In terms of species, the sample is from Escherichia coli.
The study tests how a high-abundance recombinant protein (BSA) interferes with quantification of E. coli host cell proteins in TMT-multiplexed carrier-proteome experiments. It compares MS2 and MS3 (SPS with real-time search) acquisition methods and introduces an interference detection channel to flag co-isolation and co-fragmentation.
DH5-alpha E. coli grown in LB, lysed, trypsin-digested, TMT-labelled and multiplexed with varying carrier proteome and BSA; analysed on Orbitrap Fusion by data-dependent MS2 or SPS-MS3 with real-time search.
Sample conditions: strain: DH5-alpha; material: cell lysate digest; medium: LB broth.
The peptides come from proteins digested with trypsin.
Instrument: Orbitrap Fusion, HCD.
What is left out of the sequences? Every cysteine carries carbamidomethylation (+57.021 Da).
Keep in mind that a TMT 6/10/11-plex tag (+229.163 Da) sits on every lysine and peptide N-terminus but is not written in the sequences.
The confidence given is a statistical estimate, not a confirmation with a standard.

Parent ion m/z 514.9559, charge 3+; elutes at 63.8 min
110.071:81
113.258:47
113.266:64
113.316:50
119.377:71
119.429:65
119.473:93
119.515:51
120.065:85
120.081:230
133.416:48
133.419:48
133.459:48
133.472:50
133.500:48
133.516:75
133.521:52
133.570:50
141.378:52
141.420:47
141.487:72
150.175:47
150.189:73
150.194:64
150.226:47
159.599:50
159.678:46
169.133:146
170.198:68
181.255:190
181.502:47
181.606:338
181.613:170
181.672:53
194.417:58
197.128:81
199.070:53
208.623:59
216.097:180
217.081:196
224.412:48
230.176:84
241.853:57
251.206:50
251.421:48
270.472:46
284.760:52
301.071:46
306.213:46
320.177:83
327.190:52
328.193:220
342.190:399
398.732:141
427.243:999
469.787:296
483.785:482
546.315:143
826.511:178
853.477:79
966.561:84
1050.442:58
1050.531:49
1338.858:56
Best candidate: GGTTHLGLPVFNT
Confidence: 98%
Modified residues: only the fixed ones
Formula: C67[13C]4H112N17[15N]O20
Precursor error: +3.5 ppm
Intensity explained: 46%
Backbone bonds with an ion: 6 of 12
From protein: Succinate--CoA ligase [ADP-forming] subunit alpha (sucD, P0AGF1)
Protein positions: 44-56
Measured neutral mass: 1541.846 Da
Cleavage: one end was not made by the enzyme
Peak labels:
120.065 → y1
546.315 → b4
342.190 → b5 2+
398.732 → b6 2+
853.477 → b7
427.243 → b7 2+
966.561 → b8
483.785 → b8 2+
216.097 → y2-H2O
217.081 → y2-NH3
169.133 → PV-CO internal
197.128 → PV internal
110.071 → imm H
120.081 → imm F